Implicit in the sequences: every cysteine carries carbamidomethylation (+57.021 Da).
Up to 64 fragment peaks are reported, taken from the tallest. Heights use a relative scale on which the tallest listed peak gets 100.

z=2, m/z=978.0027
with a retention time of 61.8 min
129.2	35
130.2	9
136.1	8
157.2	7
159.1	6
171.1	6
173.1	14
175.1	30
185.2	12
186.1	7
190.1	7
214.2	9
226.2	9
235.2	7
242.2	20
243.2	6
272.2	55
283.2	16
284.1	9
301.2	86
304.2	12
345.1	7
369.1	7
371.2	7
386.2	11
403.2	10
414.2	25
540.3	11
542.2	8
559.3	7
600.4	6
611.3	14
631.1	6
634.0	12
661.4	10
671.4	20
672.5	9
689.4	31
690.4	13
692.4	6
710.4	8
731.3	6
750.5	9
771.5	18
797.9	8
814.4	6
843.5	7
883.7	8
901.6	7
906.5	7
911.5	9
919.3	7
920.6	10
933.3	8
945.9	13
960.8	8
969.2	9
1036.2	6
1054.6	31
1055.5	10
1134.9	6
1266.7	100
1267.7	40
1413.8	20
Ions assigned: {"175.1": "y1 +R", "304.2": "y2 +E", "403.2": "y3 +V", "540.3": "y4 +H", "611.3": "y5 +A", "710.4": "y6 +V", "1054.6": "y10", "1266.7": "y12 +PD", "634.0": "y12^2", "1413.8": "y13 +F", "771.5": "y14^2 +K", "920.6": "y17^2 +GQI", "173.1": "b2 +DG", "301.2": "b3 +Q", "414.2": "b4 +I", "542.2": "b5 +K", "689.4": "b6 +F", "901.6": "b8 +PD", "157.2": "y1-H2O", "692.4": "y6-H2O", "911.5": "y17-H2O^2", "283.2": "b3-H2O", "671.4": "b6-H2O", "661.4": "a6", "386.2": "a4 or y3-NH3", "969.2": "prec-H2O^2", "672.5": "b6-H2O M+1", "690.4": "b6 M+1", "1055.5": "y10 M+1", "1267.7": "y12 M+1"}
Match: DGQIKFPDGSSIVAHVER
Confidence: firm, 99%
Modifications: none | Formula: C85H135N25O28 | Explained intensity: 64% | Cleavages seen: 13 of 17 | Source protein: Long-chain-fatty-acid--AMP ligase FadD32 (fadD32, A0R618) | Location: 10-27 | Taxon: Mycolicibacterium smegmatis | Measured neutral mass: 1953.991 Da | Residues whose order the peaks leave open: P7-D8, G9-I12

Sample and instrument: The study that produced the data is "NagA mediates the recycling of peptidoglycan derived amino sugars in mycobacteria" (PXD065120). Derived from Mycolicibacterium smegmatis. Conditions of this sample: material: whole cells; medium: Middlebrook 7H9; time: mid-exponential phase (OD600 0.8); genotype: wild type. Proteins were digested with trypsin. The data come from Orbitrap Fusion. Expect fragment mass errors of up to 0.5 m/z.